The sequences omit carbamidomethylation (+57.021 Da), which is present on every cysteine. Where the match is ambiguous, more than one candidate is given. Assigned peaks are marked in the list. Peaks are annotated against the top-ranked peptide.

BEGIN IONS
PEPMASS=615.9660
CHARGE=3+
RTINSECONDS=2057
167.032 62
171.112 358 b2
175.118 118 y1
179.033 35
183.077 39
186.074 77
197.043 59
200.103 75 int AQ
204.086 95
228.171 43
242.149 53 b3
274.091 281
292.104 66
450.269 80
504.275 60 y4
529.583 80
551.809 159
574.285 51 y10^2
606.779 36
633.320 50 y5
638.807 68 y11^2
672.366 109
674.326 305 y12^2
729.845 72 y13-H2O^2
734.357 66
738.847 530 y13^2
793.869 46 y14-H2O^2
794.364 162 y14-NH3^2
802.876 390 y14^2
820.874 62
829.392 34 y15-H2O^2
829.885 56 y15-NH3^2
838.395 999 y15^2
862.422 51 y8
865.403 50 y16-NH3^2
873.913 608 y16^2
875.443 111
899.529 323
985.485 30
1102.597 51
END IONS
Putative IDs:
1) VAAQEAEREGATEETVR - 99%
PTMs: none | Precursor error: -5.6 ppm | Intensity explained: 69% | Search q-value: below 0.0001 | Neutral mass: 1844.876 Da | Residues the ladder does not order: R8-E9, G10-T12, E14-V16

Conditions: The sample originates from Cricetulus griseus. Recorded for this sample: strain: CHO-K1 (monoclonal antibody producing); material: cells; medium: SFM-II; treatment: temperature shift to 31 °C. The protease used was trypsin. Acquisition: HCD on Orbitrap Eclipse.